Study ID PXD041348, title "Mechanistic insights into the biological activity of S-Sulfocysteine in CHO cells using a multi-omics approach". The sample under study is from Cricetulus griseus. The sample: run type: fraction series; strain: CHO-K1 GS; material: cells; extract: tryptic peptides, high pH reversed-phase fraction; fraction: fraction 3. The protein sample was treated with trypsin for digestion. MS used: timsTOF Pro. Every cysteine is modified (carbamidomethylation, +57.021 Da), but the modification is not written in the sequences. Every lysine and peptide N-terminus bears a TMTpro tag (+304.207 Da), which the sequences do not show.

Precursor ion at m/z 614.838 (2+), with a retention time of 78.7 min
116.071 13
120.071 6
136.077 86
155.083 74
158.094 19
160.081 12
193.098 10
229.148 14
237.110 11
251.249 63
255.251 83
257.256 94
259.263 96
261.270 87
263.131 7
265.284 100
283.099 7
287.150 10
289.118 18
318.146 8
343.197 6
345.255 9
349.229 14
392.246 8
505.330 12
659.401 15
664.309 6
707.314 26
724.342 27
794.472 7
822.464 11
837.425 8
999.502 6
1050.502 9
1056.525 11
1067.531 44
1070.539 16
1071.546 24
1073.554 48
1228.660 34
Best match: SLPGYMTR - 99%
Formula: C48[13C]7H90N12[15N]2O15S | Monoisotopic mass: 1227.6606 Da | Matched intensity: 22% | Backbone bonds with an ion: 4 of 7 | Protein: Isocitrate dehydrogenase [NAD] subunit, mitochondrial (Idh3b, G3H450) | Neutral mass: 1227.661 Da
Ion assignments:
136.08	Y immonium
1228.66	precursor
724.34	y6
707.31	y6-NH3
158.09	y1-NH3
659.40	b4
505.33	b2
822.46	b5
392.25	b1
837.43	y7
794.47	a5